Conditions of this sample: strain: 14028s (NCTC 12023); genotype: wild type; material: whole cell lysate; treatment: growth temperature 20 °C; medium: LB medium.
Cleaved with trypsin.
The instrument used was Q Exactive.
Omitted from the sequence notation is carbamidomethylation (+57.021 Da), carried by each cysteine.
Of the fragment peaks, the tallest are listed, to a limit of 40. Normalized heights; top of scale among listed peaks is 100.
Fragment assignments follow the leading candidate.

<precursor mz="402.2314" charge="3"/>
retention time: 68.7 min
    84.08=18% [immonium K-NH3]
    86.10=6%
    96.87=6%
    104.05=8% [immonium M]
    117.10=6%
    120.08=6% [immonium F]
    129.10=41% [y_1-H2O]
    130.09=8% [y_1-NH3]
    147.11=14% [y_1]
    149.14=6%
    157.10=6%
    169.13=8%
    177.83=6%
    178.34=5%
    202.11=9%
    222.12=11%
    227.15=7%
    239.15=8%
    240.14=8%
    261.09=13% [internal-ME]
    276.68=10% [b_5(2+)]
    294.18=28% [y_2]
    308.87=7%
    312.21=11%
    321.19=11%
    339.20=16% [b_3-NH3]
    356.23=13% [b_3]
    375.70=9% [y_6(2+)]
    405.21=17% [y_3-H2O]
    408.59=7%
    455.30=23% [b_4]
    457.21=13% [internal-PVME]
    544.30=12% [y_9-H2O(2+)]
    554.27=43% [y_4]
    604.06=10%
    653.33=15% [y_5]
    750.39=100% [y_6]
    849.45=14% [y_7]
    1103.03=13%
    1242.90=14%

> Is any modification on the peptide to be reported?
No, none.

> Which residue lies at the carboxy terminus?
K, that is, lysine.

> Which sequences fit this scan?
VQKVPVMEFK
Assignment confidence: 0.99

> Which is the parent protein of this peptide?
Prophage protein (STM14_1155, A0A0F6AZH5, Salmonella typhimurium), residues 41 to 50 (shared; other genes: 1).

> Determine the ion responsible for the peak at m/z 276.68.
m/z 276.68, ion b_5(2+), the first 5 residues (VQKVP), charge 2+.